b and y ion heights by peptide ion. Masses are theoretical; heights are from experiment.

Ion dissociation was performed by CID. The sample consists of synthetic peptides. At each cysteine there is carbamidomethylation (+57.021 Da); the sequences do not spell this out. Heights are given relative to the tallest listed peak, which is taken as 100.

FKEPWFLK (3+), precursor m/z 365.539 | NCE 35
344.676	100.0 (b5++)
407.265	78.0 (y3)
474.753	19.0 (b7++)
260.197	17.0 (y2)
418.211	15.0 (b6++)
345.702	12.0 (y5++)
502.266	10.0 (b4)
204.136	9.0 (y3++)
147.113	8.0 (y1)
405.213	8.0 (b3)
276.171	7.0 (b2)
593.345	4.0 (y4)
688.345	4.0 (b5)
251.637	3.0 (b4++)
203.110	1.0 (b3++)
297.176	1.0 (y4++)
410.224	1.0 (y6++)

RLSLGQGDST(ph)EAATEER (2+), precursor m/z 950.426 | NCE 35
827.437	100.0 (b8)
805.369	67.0 (y7)
676.326	48.0 (y6)
605.289	26.0 (y5)
1073.415	24.0 (y9)
304.162	13.0 (y2)
534.252	10.0 (y4)
914.469	9.0 (b9)
1224.526	9.0 (b11)
1366.600	9.0 (b13)
470.309	8.0 (b4)
1596.690	8.0 (b15)
1295.563	7.0 (b12)
357.224	6.0 (b3)
527.330	6.0 (b5)
655.389	6.0 (b6)
1095.483	6.0 (b10)
712.410	5.0 (b7)
872.375	5.0 (y16++)
1630.659	5.0 (y15)
270.192	4.0 (b2)
986.383	4.0 (y8)
1245.463	4.0 (y11)
1430.543	4.0 (y13)
1725.733	4.0 (b16)
734.327	3.0 (b14++)
772.317	3.0 (y14++)
715.775	2.0 (y13++)
798.849	2.0 (b15++)
457.738	1.0 (b9++)
493.695	1.0 (y8++)
548.245	1.0 (b10++)
1543.627	1.0 (y14)

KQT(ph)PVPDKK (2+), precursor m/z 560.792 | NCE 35
846.376	100.0 (b7)
683.409	80.0 (y6)
275.208	60.0 (y2)
487.287	49.0 (y4)
438.175	33.0 (b3)
634.296	32.0 (b5)
974.471	30.0 (b8)
257.161	22.0 (b2)
496.744	13.0 (y8++)
864.423	6.0 (y7)
244.147	5.0 (y4++)
432.715	5.0 (y7++)
535.228	5.0 (b4)
992.481	5.0 (y8)
366.178	4.0 (b6++)
390.235	4.0 (y3)
342.208	3.0 (y6++)
731.349	3.0 (b6)
317.652	2.0 (b5++)
423.691	2.0 (b7++)
586.356	1.0 (y5)

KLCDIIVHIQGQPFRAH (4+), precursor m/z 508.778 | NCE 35
470.741	100.0 (y8++)
627.336	92.0 (y5)
527.283	49.0 (y9++)
703.385	41.0 (b12++)
314.172	40.0 (y5++)
635.337	34.0 (y16+++)
639.355	33.0 (b11++)
597.642	28.0 (y15+++)
595.812	26.0 (y10++)
490.273	25.0 (b8++)
630.328	20.0 (b5)
645.347	20.0 (y11++)
626.345	19.0 (b16+++)
815.944	19.0 (y14++)
397.544	13.0 (y10+++)
602.666	13.0 (b15+++)
610.845	13.0 (b10++)
701.889	12.0 (y12++)
530.283	11.0 (y4)
842.480	11.0 (b7)
517.244	10.0 (b4)
743.412	10.0 (b6)
546.815	8.0 (b9++)
383.215	7.0 (y3)
758.431	7.0 (y13++)
156.077	6.0 (y1)
227.114	6.0 (y2)
372.210	6.0 (b6++)
430.567	6.0 (y11+++)
940.475	6.0 (y8)
812.416	5.0 (y7)
895.960	4.0 (y15++)
242.186	3.0 (b2)
468.262	3.0 (y12+++)
406.712	2.0 (y7++)
407.566	2.0 (b10+++)
469.259	2.0 (b12+++)
544.299	2.0 (y14+++)
979.539	2.0 (b8)
426.573	1.0 (b11+++)
501.610	1.0 (b13+++)
755.395	1.0 (y6)
825.445	1.0 (b14++)
1053.559	1.0 (y9)